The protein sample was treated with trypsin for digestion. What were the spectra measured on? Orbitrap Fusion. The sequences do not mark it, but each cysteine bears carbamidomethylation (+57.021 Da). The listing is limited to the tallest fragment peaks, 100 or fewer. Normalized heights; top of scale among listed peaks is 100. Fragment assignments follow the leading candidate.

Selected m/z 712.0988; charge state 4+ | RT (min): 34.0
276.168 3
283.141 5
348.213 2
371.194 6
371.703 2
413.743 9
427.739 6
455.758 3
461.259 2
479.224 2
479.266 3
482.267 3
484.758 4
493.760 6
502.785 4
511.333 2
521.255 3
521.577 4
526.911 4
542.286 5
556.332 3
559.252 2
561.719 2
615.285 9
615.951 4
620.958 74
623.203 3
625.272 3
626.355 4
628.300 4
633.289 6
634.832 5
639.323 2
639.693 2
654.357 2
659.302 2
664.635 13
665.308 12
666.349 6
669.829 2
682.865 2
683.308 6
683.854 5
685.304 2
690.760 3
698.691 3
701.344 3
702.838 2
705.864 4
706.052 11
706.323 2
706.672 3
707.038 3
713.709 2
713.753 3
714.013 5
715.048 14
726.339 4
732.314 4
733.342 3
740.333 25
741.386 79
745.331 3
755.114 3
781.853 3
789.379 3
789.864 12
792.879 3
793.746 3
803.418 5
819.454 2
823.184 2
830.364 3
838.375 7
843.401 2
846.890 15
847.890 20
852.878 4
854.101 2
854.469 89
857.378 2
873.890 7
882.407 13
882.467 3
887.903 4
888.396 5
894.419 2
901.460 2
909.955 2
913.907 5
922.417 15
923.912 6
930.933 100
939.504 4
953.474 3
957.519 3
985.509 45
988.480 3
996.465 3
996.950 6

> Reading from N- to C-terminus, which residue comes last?
Arginine (R).

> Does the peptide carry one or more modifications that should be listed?
No modifications to list.

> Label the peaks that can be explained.
| m/z | ion |
|---|---|
| 276.168 | y2 |
| 283.141 | int PAN |
| 371.194 | b6²⁺ |
| 427.739 | b7²⁺ |
| 511.333 | b4 |
| 526.911 | y13³⁺ |
| 620.958 | y16³⁺ |
| 626.355 | b5 |
| 664.635 | y17³⁺ |
| 666.349 | y5 |
| 683.308 | y11²⁺ |
| 683.854 | b12²⁺ |
| 740.333 | y12²⁺ |
| 741.386 | b6 |
| 789.864 | y13²⁺ |
| 803.418 | y6 |
| 838.375 | y14-NH3²⁺ |
| 846.890 | y14²⁺ |
| 854.469 | b7 |
| 873.890 | y15-NH3²⁺ |
| 882.407 | y15²⁺ |
| 922.417 | y16-NH3²⁺ |
| 930.933 | y16²⁺ |
| 957.519 | a8 |
| 985.509 | b8 |
| 996.465 | y17²⁺ |

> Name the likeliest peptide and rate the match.
LRQLDDIMPANVNTEMSNHYNITR
P(correct): 99%

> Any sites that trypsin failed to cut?
It contains 1, located after R2.